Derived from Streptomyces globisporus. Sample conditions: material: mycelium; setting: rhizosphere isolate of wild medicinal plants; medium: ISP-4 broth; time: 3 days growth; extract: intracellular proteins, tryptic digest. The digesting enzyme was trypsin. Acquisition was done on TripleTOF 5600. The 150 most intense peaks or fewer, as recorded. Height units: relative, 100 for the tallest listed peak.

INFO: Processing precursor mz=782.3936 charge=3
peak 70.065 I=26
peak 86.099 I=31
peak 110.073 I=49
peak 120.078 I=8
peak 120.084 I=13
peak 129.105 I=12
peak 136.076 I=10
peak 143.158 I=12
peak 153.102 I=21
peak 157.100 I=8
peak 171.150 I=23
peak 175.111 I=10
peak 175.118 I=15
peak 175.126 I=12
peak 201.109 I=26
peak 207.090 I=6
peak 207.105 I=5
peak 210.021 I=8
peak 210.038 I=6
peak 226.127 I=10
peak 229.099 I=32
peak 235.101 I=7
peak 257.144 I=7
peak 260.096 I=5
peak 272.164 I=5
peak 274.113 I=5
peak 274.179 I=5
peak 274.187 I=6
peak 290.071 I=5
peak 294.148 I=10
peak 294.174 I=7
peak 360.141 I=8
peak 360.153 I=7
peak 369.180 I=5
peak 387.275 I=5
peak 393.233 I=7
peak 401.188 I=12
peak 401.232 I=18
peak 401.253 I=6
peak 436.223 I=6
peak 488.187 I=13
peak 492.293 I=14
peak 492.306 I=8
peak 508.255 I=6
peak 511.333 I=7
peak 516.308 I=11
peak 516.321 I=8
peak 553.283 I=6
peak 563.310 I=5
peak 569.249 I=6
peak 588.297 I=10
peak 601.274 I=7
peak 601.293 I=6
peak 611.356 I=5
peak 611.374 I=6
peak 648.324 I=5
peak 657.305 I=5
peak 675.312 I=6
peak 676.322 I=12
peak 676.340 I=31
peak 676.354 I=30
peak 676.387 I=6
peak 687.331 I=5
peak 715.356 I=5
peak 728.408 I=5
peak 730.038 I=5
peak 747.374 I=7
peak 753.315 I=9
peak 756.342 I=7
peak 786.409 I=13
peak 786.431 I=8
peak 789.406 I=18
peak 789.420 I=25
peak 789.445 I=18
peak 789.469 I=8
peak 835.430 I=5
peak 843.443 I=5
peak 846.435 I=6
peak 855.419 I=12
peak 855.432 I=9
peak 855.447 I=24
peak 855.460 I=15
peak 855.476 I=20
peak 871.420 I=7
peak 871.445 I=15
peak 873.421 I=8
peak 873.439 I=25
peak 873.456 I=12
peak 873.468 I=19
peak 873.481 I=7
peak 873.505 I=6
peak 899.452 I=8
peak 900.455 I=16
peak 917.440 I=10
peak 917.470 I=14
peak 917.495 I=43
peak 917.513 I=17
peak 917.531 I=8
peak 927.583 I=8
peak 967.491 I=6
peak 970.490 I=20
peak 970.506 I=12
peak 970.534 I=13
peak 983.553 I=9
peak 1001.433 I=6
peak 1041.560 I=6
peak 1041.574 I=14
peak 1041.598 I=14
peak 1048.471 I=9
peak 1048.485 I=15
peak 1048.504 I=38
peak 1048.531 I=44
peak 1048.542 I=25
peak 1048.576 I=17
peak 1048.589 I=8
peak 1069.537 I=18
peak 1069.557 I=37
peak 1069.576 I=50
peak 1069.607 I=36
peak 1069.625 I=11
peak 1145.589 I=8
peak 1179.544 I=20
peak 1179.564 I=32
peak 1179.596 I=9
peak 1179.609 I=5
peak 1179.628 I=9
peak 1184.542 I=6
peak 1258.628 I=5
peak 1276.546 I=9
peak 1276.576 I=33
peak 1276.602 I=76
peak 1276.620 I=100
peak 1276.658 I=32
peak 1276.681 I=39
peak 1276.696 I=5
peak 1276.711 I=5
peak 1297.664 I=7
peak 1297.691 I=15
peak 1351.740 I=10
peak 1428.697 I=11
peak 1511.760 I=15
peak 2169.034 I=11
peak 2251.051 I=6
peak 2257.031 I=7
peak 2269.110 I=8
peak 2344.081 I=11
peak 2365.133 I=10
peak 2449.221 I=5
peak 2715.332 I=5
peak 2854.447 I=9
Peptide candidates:
- VVGVHFFSPVPMMQLC(cam)ELVR: fairly high, 90%
Modifications: carbamidomethylation on C16
Chemical formula: C107H169N27O26S3
Cleavages seen: 14 of 19
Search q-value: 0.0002
Precursor neutral mass: 2344.159 Da
Peak labels:
immonium P	70.065
immonium L/I	86.099
immonium H	110.073
immonium F	120.078
a2	171.150
y1	175.118
y2	274.187
int PMM	360.141
y3	387.275
b5	492.293
y4	516.308
y5	676.340
b7	786.431
y6	789.420
b15^2	835.430
b8-18	855.447
b8	873.456
y7-17	900.455
y7	917.495
b9	970.506
y8	1048.531
b10	1069.576
y9	1179.564
y10-18	1258.628
y10	1276.620
b12	1297.691
b13	1428.697